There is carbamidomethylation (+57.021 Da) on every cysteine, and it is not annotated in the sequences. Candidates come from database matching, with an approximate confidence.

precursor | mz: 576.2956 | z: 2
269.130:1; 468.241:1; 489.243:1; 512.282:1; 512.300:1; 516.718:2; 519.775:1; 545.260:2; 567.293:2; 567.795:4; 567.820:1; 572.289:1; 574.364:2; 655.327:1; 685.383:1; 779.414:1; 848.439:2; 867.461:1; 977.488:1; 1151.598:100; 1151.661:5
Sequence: ERSQALYER
Est. probability: 0.90
PTMs: none
Explained intensity: 86%
Backbone bonds with an ion: 5 of 8
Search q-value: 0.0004
From protein: Large ribosomal subunit protein uL13y (RPL13AB, Q9LRX8)
Residues: 167-175
Species: Arabidopsis thaliana
Precursor neutral mass: 1150.577 Da
Identified fragments:
- 269.130: b2-NH3
- 489.243: b8²⁺
- 567.293: prec-H2O²⁺
- 567.795: prec-NH3²⁺
- 572.289: b5
- 685.383: b6
- 779.414: y6
- 848.439: b7
- 977.488: b8
- 1151.598: prec

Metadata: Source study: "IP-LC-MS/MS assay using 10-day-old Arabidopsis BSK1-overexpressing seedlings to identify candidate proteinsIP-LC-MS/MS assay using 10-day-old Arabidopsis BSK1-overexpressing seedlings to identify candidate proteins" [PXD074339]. The sample originates from Arabidopsis thaliana. The sample: material: seedlings; time: 10 days; extract: anti-GFP immunoprecipitation. For digestion, trypsin was used. The measurements used timsTOF Pro as the mass spectrometer and CID for fragmentation.